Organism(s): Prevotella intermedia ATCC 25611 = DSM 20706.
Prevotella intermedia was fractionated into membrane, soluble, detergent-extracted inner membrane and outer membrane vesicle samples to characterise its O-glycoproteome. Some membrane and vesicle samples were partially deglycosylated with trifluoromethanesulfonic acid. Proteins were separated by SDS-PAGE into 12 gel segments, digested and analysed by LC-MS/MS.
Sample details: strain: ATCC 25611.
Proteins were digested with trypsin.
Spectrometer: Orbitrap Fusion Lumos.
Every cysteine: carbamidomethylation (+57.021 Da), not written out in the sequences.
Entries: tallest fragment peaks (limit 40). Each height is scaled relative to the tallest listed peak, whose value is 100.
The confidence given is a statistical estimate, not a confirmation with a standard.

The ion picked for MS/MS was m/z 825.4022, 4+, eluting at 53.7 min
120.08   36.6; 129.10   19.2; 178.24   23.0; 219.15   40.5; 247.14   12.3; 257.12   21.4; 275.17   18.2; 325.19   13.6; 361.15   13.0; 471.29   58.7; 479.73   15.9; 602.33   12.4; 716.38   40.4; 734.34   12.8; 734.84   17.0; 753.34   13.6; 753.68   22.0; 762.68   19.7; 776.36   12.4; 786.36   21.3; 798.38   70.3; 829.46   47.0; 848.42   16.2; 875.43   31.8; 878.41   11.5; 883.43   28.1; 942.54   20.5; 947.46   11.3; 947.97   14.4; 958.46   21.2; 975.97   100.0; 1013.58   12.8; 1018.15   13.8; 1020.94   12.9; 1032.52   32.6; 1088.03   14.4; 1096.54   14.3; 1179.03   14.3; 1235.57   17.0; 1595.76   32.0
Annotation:
m/z 275.17: y3 +GAK
m/z 471.29: y5 +PV
m/z 602.33: y6 +M
m/z 716.38: y7 +N
m/z 829.46: y8 +L
m/z 942.54: y9 +L
m/z 1013.58: y10 +A
m/z 1595.76: y15
m/z 798.38: y15^2
m/z 883.43: y17^2 +AV
m/z 947.46: y18^2 +Q
m/z 975.97: y19^2 +G
m/z 1032.52: y20^2 +I
m/z 1096.54: y21^2 +Q
m/z 1018.15: y29^3
m/z 247.14: b2 +VF
m/z 776.36: b7
m/z 875.43: b8 +V
m/z 1235.57: b11 +TMQ
m/z 1179.03: b22^2
m/z 129.10: y1-18
m/z 1088.03: y21-17^2
m/z 958.46: b9-18
m/z 479.73: b9-18^2
m/z 219.15: a2
m/z 257.12: int. GQA
m/z 325.19: int. AVPG
m/z 361.15: int. TMQ
m/z 120.08: immonium F
m/z 947.97: y18^2 iso1
Likeliest peptide: VFDKNDGVTMQIGQAVPGFNEALLNMPVGAK + a calcium ion in place of two protons (+37.947 Da) (site open)
Reliability: good
Precursor neutral mass: 3297.580 Da